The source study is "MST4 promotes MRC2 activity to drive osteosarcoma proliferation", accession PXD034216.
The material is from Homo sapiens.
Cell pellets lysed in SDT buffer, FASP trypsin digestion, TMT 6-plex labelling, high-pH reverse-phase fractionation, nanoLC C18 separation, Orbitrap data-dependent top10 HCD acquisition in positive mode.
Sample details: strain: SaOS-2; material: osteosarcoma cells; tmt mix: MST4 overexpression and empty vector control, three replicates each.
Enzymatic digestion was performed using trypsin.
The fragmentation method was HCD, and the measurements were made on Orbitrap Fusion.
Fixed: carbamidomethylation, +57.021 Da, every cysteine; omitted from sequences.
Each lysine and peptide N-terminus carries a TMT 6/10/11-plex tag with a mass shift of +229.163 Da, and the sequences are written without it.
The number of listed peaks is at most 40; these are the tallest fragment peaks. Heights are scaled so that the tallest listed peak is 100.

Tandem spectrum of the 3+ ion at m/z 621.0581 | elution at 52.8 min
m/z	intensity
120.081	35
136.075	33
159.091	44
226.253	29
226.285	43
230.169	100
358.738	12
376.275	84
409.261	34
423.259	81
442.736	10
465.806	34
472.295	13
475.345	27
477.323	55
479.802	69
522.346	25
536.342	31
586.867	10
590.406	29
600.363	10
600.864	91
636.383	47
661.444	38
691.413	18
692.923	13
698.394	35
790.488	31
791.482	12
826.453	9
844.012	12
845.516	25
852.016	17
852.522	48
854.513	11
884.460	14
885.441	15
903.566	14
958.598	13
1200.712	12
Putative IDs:
#1 KQ(+0.98)ELLEALTK (99%)
Modifications: deamidation on Q2; Formula: C76[13C]12H152N15[15N]3O24; Bond coverage: 8 of 9; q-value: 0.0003; Protein match: X-ray repair cross-complementing protein 6 (XRCC6, P12956); Position in protein: 596-605
Peak annotations: 230.169 (cleaved tag), 358.738 (b2^2+), 376.275 (y1), 423.259 (b3^2+), 477.323 (y2), 479.802 (b4^2+), 536.342 (b5^2+), 590.406 (y3), 600.864 (b6^2+), 636.383 (b7^2+), 661.444 (y4), 692.923 (b8^2+), 790.488 (y5), 845.516 (b3), 903.566 (y6), 958.598 (b4), 1200.712 (b6)